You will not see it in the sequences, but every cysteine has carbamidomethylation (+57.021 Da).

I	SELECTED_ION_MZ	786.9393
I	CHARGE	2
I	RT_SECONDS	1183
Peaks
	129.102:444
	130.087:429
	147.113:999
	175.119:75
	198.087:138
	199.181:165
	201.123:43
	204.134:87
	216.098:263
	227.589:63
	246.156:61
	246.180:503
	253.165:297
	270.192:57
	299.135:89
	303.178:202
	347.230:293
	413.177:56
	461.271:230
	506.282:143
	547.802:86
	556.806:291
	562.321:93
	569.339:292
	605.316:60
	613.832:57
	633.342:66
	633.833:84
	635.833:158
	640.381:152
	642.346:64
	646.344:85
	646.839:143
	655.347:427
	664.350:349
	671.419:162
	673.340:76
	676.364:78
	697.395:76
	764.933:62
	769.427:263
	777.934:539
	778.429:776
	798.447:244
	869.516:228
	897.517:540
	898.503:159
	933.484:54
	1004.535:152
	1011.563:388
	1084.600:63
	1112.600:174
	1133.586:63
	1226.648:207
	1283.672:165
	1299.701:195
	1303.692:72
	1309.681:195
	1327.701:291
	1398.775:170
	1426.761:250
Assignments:
y1 +K	147.113
y2 +V	246.180
y3 +T	347.230
y4 +N	461.271
y5 +T	562.321
y6 +N	676.364
y9 +GTV	933.484
y10 +A	1004.535
y11 +E	1133.586
y13 +GL	1303.692
b2 +IR	270.192
b5 +GLE	569.339
b6 +A	640.381
b7 +G	697.395
b8 +T	798.447
b9 +V	897.517
b10 +N	1011.563
b10^2+	506.282
b11 +T	1112.600
b11^2+	556.806
b12 +N	1226.648
b12^2+	613.832
b13 +T	1327.701
b13^2+	664.350
b14 +V	1426.761
y1-18	129.102
y1-17	130.087
b2-17	253.165
b11-18^2+	547.802
b12-17^2+	605.316
b13-18	1309.681
b13-18^2+	655.347
a9	869.516
a13	1299.701
a14	1398.775
precursor-18^2+	777.934
precursor-17^2+	778.429
NT-18 internal	198.087
TV internal	201.123
NT internal	216.098
Putative peptide: IRGLEAGTVNTNTVK, 0.99
Formula: C66H117N21O23
Cleavages seen: 12 of 14
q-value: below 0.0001
Measured neutral mass: 1571.864 Da
Order not shown by the fragments: I1-R2, G3-L4

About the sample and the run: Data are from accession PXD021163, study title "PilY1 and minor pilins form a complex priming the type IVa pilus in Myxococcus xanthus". Sample: Myxococcus xanthus DK 1622. Recorded for this sample: strain: DK1622 derivative. Enzyme used for proteolysis: trypsin. Instrument of acquisition: Q Exactive.